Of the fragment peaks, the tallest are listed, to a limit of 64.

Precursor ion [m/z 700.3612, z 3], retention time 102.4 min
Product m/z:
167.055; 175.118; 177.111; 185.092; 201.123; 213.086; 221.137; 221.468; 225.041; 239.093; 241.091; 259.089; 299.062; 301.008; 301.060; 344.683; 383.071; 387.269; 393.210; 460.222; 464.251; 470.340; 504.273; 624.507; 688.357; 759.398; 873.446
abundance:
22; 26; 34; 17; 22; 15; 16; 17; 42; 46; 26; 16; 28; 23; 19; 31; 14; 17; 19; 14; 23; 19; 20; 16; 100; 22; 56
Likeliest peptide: EPALADLAGQFLNAPSLSER (prob. 90%)
Modified residues: none | Error: -3.7 ppm | Intensity explained: 47% | Protein match: Polymerase nucleotidyl transferase domain-containing protein (NITMOv2_1696, A0A0K2GAX1) | Protein's organism: Nitrospira moscoviensis
Ion assignments:
y1 175.118
int PS 185.092
int SL 201.123
y6²⁺ 344.683
b4-H2O 393.210
b5-H2O 464.251
y4 504.273
y6 688.357
y7 759.398
y8 873.446

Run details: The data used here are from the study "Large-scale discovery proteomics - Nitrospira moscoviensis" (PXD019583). Material from Nitrospira moscoviensis was analysed. Conditions of this sample: run type: fraction series; strain: M-1; genome: NZ_CP011801.1; material: cells; medium: NOB mineral salts medium with nitrite; setting: membrane bioreactor, steady state; extract: soluble protein fraction, high pH reversed-phase fractionated; fraction: high pH fraction 7. Digest: trypsin. Measurements were performed with Q Exactive as the instrument.